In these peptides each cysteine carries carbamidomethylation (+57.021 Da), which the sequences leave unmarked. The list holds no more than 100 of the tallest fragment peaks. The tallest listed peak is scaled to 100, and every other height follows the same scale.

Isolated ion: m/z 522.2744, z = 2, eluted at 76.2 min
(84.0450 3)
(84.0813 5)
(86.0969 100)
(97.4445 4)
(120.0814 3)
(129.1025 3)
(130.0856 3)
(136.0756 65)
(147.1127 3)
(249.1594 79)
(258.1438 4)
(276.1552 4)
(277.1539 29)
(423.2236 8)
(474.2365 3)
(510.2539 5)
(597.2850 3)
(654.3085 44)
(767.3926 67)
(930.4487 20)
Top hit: IYIGSSFEK
Confidence: near certain, 99%
Mods: none
Monoisotopic mass: 1042.5335 Da
Error: +0.7 ppm
Share of listed intensity explained: 98%
Peak identities:
m/z 147.1127: y1
m/z 276.1552: y2
m/z 423.2236: y3
m/z 510.2539: y4
m/z 597.2850: y5
m/z 654.3085: y6
m/z 767.3926: y7
m/z 930.4487: y8
m/z 277.1539: b2
m/z 129.1025: y1-H2O
m/z 130.0856: y1-NH3
m/z 258.1438: y2-H2O
m/z 249.1594: a2
m/z 84.0450: imm. E-H2O
m/z 84.0813: imm. K-NH3
m/z 86.0969: imm. L/I
m/z 120.0814: imm. F
m/z 136.0756: imm. Y

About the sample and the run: The peptides come from proteins digested with trypsin. Instrument | Q Exactive Plus.